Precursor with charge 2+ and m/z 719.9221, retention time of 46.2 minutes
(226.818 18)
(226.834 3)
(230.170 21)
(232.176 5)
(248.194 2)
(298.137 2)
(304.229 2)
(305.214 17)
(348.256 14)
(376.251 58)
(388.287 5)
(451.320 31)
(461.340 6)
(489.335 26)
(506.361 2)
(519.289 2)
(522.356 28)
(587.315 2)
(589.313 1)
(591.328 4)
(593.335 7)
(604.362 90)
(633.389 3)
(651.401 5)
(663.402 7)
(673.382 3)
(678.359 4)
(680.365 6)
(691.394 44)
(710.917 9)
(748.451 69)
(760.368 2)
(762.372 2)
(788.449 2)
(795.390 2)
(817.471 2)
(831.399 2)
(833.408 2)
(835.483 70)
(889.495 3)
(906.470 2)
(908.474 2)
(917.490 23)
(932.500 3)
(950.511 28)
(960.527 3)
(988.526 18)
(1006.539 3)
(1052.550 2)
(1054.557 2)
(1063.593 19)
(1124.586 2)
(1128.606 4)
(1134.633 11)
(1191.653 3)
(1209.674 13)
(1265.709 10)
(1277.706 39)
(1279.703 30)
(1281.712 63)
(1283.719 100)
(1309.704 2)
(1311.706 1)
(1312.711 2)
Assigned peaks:
451.320,y1
522.356,y2
651.401,y3
748.451,y4
835.483,y5
950.511,y6
1063.593,y7
376.251,b1
489.335,b2
604.362,b3
691.394,b4
788.449,b5
917.490,b6
988.526,b7
633.389,y3-H2O
817.471,y5-H2O
932.500,y6-H2O
673.382,b4-H2O
348.256,a1
461.340,a2
663.402,a4
889.495,a6
960.527,a7
710.917,parent-H2O++
298.137,internal PEA
305.214,cleaved tag
Proposed peptide: [+304.2071]-AIDSPEAK[+304.2071]
Confidence in the match: 99%
Close rivals: none
Chemical formula: C51[13C]14H109N11[15N]4O20
Share of listed intensity explained: 60%
Bond coverage: 7 of 7
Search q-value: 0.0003
Measured neutral mass: 1437.830 Da

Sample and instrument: Digestion: trypsin. These spectra were measured on Orbitrap Fusion Lumos.